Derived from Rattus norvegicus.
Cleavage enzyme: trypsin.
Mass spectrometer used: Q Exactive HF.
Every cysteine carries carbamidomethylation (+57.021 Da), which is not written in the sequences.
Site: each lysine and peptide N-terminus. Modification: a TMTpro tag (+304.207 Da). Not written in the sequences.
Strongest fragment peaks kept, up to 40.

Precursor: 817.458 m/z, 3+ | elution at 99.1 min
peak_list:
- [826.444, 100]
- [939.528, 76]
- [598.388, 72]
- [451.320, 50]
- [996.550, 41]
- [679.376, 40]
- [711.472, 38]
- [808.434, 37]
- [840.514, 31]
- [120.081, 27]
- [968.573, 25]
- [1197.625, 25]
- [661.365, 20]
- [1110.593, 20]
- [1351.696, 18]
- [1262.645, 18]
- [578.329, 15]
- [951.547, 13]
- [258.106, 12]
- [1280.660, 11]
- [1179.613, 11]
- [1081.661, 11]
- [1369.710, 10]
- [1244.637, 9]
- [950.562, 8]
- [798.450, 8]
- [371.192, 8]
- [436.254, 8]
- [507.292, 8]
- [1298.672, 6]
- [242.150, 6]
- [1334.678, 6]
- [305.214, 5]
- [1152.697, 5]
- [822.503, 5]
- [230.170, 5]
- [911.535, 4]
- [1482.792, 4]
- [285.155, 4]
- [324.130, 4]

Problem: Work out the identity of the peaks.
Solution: 451.320 -> y1, 598.388 -> y2, 711.472 -> y3, 840.514 -> y4, 968.573 -> y5, 1081.661 -> y6, 1152.697 -> y7, 436.254 -> b1, 507.292 -> b2, 578.329 -> b3, 679.376 -> b4, 826.444 -> b5, 939.528 -> b6, 996.550 -> b7, 1110.593 -> b8, 1197.625 -> b9, 1298.672 -> b10, 1369.710 -> b11, 1482.792 -> b12, 822.503 -> y4-H2O, 950.562 -> y5-H2O, 951.547 -> y5-NH3, 661.365 -> b4-H2O, 808.434 -> b5-H2O, 1179.613 -> b9-H2O, 1280.660 -> b10-H2O, 1351.696 -> b11-H2O, 798.450 -> a5, 911.535 -> a6, 242.150 -> int IQ, 258.106 -> int QE, 285.155 -> int IGN, 371.192 -> int IQE, 120.081 -> immonium F, 305.214 -> cleaved tag

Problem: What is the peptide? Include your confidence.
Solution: MAATFIGNSTAIQELFK
P(correct): 0.99

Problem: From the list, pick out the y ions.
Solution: y1, y2, y3, y4, y5, y6 and y7.